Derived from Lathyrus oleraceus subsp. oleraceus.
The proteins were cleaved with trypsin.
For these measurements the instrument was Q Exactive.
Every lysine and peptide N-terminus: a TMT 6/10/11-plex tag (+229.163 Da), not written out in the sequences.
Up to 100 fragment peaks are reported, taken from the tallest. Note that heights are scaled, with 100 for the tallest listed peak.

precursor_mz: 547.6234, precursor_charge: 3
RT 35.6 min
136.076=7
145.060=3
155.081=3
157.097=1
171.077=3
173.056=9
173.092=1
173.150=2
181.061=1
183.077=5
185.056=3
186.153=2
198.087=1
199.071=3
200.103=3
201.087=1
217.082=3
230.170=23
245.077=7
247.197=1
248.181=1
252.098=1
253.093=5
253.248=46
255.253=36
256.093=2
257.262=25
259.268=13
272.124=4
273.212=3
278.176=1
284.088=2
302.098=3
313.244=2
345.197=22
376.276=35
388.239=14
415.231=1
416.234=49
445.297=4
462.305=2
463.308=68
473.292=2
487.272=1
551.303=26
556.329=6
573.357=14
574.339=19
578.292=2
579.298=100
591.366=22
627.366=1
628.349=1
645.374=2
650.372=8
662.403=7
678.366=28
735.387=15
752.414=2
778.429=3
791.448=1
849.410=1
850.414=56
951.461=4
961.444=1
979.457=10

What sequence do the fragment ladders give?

The neutral mass is 1639.848 Da for the 3+ precursor at m/z 547.6234.

y series from the C-terminal end, starting value H2O + H+ (19.018):
y1 376.276: +357.258 = K(+229.16)
y2 463.308: +87.032 = S
y3 591.366: +128.058 = Q
y4 662.403: +71.037 = A
y5 791.448: +129.045 = E
Step from the final y ion to the whole peptide (MH+): 849.41 = an unresolved gap

b ions, from the N-terminus, starting at a proton (1.007):
b1 345.197: +344.190 = D with the terminal +229.16
b2 416.234: +71.037 = A
b3 579.298: +163.064 = Y
b4 678.366: +99.068 = V
b5 735.387: +57.021 = G
b6 850.414: +115.027 = D
b7 979.457: +129.043 = E

The assignment is DAYVGDEAQSK, and calculation gives its mass as 1639.846 Da.

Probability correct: 0.99
Peaks accounted for: {"immonium Y": 136.08, "internal GD-CO": 145.06, "internal VG": 157.10, "internal GD": 173.06, "internal EA-CO": 173.09, "internal EA-H2O": 183.08, "internal AQ": 200.10, "internal EA": 201.09, "internal DE-CO": 217.08, "tag ion": 230.17, "internal DE": 245.08, "internal VGD": 272.12, "internal GDE-H2O": 284.09, "internal GDE": 302.10, "b1": 345.20, "y1": 376.28, "a2": 388.24, "b2": 416.23, "y2-H2O": 445.30, "y2": 463.31, "a3": 551.30, "y3-H2O": 573.36, "y3-NH3": 574.34, "b3": 579.30, "y3": 591.37, "y4-NH3": 645.37, "a4": 650.37, "y4": 662.40, "b4": 678.37, "b5": 735.39, "y5": 791.45, "b6": 850.41, "a7": 951.46, "b7-H2O": 961.44, "b7": 979.46}